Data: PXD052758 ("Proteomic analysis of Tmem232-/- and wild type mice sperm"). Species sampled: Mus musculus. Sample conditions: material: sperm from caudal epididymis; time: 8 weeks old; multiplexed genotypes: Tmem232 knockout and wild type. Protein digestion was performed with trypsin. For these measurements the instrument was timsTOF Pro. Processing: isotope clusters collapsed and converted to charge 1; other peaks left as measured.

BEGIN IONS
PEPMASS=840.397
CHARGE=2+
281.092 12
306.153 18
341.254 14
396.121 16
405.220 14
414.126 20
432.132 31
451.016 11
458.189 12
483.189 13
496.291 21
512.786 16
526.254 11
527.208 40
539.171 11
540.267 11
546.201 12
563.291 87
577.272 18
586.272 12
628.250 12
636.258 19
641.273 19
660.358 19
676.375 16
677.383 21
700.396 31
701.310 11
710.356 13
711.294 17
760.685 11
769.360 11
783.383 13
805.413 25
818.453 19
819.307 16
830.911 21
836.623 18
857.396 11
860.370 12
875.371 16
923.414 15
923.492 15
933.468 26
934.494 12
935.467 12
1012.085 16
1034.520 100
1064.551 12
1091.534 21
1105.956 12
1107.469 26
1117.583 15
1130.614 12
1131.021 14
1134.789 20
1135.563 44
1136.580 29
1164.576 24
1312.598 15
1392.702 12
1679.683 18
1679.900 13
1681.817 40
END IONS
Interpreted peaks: y_2 (306.153), y_3 (405.220), b_5-H2O (414.126), b_5 (432.132), b_6-H2O (527.208), y_5 (563.291), b_7-H2O (628.250), y_6 (676.375), y_7 (805.413), b_9 (875.371), y_8 (933.468), y_9 (1034.520), y_10 (1135.563), y_13 (1392.702)
Proposed peptide: DGDGSITTQELGTVMR (confident)
Modifications: none | Molecular formula: C67H114N20O28S | Calculated mass: 1678.7832 Da | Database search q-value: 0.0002 | Protein match: Calmodulin-like protein 3 (Calml3, Q9D6P8) | Position in protein: 23-38 | Species: Mus musculus | Neutral mass: 1678.779 Da | Residues whose order the peaks leave open: D1-D3, G4-S5, G12-T13, M15-R16